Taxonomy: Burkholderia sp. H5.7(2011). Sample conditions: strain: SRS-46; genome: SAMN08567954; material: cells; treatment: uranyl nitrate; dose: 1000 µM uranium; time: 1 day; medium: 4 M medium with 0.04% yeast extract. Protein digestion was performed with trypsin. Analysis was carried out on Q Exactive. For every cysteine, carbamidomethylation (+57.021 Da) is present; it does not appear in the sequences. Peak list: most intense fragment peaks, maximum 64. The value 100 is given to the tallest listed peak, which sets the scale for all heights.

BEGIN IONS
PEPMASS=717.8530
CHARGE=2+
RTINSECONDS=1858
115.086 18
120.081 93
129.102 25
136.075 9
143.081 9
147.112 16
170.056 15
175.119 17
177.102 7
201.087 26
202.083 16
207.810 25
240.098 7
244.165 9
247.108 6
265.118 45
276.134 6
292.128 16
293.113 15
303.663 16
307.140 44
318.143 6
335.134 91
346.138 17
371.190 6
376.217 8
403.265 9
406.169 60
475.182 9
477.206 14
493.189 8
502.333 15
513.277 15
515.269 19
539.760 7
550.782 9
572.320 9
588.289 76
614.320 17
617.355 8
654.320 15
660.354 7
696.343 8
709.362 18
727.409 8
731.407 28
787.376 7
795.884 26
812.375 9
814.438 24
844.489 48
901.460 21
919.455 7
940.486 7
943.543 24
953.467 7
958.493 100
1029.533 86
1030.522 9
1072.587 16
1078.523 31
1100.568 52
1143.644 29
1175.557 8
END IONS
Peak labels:
- y1 +K, 147.112
- y4 +ASA, 376.217
- y5 +H, 513.277
- y6 +T, 614.320
- y7 +L, 727.409
- y8 +S, 814.438
- y9 +S, 901.460
- y10 +G, 958.493
- y11 +A, 1029.533
- y11++, 515.269
- y12 +A, 1100.568
- y12++, 550.782
- b3 +[Carbamyl]-SGF, 335.134
- b4 +A, 406.169
- b5 +A, 477.206
- y1-H2O, 129.102
- y10-H2O, 940.486
- b2-H2O, 170.056
- a3, 307.140
- internal AA-CO, 115.086
- internal AA, 143.081
- internal GFA, 276.134
- imm. F, 120.081
Proposed sequence: [Carbamyl]-SGFAAGSSLTHASAK - 90%
Formula: C60H95N19O22 | Calculated mass: 1433.6899 Da | Cleavages seen: 10 of 14 | Source protein: Anti-anti-sigma factor (BW685_14925, A0A103R901) | Neutral mass: 1433.691 Da | Residues whose order the peaks leave open: S1-F3, A12-A14